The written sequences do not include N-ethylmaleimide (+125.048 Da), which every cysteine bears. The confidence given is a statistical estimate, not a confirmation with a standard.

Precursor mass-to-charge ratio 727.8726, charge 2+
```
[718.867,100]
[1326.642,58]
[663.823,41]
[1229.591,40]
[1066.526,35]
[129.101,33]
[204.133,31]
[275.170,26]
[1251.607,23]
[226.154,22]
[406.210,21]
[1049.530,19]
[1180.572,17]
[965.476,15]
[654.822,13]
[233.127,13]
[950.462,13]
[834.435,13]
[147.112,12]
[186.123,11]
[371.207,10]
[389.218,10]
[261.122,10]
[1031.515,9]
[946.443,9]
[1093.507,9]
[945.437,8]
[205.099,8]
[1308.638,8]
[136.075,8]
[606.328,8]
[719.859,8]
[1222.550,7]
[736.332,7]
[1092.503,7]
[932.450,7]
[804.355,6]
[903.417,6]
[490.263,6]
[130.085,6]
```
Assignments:
- 147.112: y1+ +K
- 204.133: y2+ +G
- 275.170: y3+ +A
- 406.210: y4+ +M
- 606.328: y6+ +TV
- 834.435: y8+ +DL
- 965.476: y9+ +M
- 1066.526: y10+ +T
- 1229.591: y11+ +Y
- 1326.642: y12+ +P
- 663.823: y12++
- 226.154: b2+ +KP
- 389.218: b3+ +Y
- 490.263: b4+ +T
- 736.332: b6+ +MD
- 950.462: b8+ +LT
- 1049.530: b9+ +V
- 1180.572: b10+ +M
- 1251.607: b11+ +A
- 1308.638: b12+ +G
- 654.822: b12++
- 129.101: y1-H2O+
- 130.085: y1-NH3+
- 186.123: y2-H2O+
- 371.207: b3-H2O+
- 932.450: b8-H2O+
- 1031.515: b9-H2O+
- 718.867: precursor-H2O++
- 233.127: int. PY-CO
- 261.122: int. PY
- 136.075: imm. Y
Interpretation: KPYTMDLTVMAGK (99%)
Modifications: none
From protein: BY PROTMAP: gi|342320637|gb|EGU12576.1| Small nuclear ribonucleoprotein polypeptide A [Rhodotorula glutinis ATCC 204091] (FGENESH: predicted gene_1.115, A0A0K3C3V3)
Measured neutral mass: 1453.731 Da
Order not fixed by the main ion series: none

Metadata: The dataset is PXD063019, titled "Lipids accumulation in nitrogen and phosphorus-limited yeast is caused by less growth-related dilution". The study covers Yarrowia lipolytica and Rhodotorula toruloides. The sample: strain: IFO0880; material: cells; method: label-free data-dependent acquisition, Orbitrap Fusion Lumos. Enzyme used for proteolysis: trypsin. Ions fragmented via HCD.